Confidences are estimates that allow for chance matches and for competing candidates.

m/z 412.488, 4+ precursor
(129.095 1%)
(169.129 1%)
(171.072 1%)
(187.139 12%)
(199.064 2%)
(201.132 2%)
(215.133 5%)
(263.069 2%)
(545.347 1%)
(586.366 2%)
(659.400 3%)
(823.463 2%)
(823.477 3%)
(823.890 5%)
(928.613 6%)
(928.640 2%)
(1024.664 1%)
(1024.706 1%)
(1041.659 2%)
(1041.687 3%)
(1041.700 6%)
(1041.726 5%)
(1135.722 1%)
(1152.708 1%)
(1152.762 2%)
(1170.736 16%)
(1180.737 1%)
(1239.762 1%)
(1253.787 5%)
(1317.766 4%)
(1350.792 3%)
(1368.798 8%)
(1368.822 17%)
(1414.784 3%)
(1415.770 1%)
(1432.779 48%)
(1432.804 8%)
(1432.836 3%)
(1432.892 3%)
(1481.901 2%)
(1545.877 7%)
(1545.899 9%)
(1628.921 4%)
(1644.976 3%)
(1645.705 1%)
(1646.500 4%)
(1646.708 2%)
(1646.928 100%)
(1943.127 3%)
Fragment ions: {"187.14": "a2", "215.13": "b2", "545.35": "y4", "659.40": "y10++", "928.61": "y7", "1024.66": "y8-NH3", "1041.69": "y8", "1152.71": "y9-H2O", "1170.74": "y9", "1253.79": "y10-CH4SO", "1317.77": "y10", "1368.80": "b11-H2O", "1414.78": "y11-H2O", "1415.77": "y11-NH3", "1432.80": "y11", "1481.90": "b12-H2O", "1545.88": "y12", "1646.93": "precursor"}
Call: TIDM[+15.9949]ELVKRKRIE
Reliability: confident
Chemical formula: C70H127N21O22S; Calculated mass: 1645.9185 Da; Backbone bonds with an ion: 7 of 12; Neutral mass: 1645.923 Da

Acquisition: Organism(s): Homo sapiens. Conditions of this sample: run type: fraction series; strain: IHW09061; material: HLA-homozygous B lymphoblastoid cells; medium: RPMI with 15% fetal bovine serum and sodium pyruvate; extract: HLA-DQ-bound peptides (SPVL3 antibody affinity eluate); fraction: RP-HPLC fraction 19. The analysis was done without digesting the sample with a protease. Measured on TripleTOF 5600.